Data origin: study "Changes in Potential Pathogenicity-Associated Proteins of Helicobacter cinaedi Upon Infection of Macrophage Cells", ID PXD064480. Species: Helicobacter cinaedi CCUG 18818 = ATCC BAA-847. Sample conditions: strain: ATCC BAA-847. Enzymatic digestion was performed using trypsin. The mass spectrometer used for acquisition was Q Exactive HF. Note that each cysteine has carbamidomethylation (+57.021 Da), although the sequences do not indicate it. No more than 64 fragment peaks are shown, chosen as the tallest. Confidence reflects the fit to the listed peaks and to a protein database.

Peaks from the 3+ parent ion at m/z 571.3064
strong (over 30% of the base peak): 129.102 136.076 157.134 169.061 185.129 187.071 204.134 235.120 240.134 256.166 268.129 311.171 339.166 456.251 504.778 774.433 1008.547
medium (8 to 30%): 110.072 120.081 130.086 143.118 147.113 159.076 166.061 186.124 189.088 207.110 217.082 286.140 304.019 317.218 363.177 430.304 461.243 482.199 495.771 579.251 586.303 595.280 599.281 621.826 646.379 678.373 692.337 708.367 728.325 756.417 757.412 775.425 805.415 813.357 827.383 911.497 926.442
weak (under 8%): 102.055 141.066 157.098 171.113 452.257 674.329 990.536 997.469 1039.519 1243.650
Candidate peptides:
1) EGVALAYPHQTDIIGK - 0.99
PTMs: none
Formula: C77H122N20O24
Monoisotopic mass: 1710.8941 Da
Bond coverage: 13 of 15
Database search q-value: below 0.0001
Observed mass: 1710.897 Da
Ions assigned: 147.113 (y1) | 204.134 (y2) | 317.218 (y3) | 430.304 (y4) | 646.379 (y6) | 774.433 (y7) | 911.497 (y8) | 456.251 (y8++) | 1008.547 (y9) | 504.778 (y9++) | 586.303 (y10++) | 621.826 (y11++) | 678.373 (y12++) | 187.071 (b2) | 286.140 (b3) | 129.102 (y1-H2O) | 130.086 (y1-NH3) | 186.124 (y2-H2O) | 756.417 (y7-H2O) | 757.412 (y7-NH3) | 990.536 (y9-H2O) | 495.771 (y9-H2O++) | 169.061 (b2-H2O) | 268.129 (b3-H2O) | 339.166 (b4-H2O) | 452.257 (b5-H2O) | 102.055 (a1) | 159.076 (a2) | 143.118 (int. VA-CO) | 157.098 (int. GV) | 157.134 (int. AL-CO) | 171.113 (int. VA) | 185.129 (int. AL) | 189.088 (int. TD-CO) | 217.082 (int. TD) | 235.120 (int. PH) | 256.166 (int. ALA) | 363.177 (int. PHQ) | 482.199 (int. HQTD) | 579.251 (int. PHQTD) | 692.337 (int. PHQTDI) | 110.072 (Imm-H) | 136.076 (Imm-Y)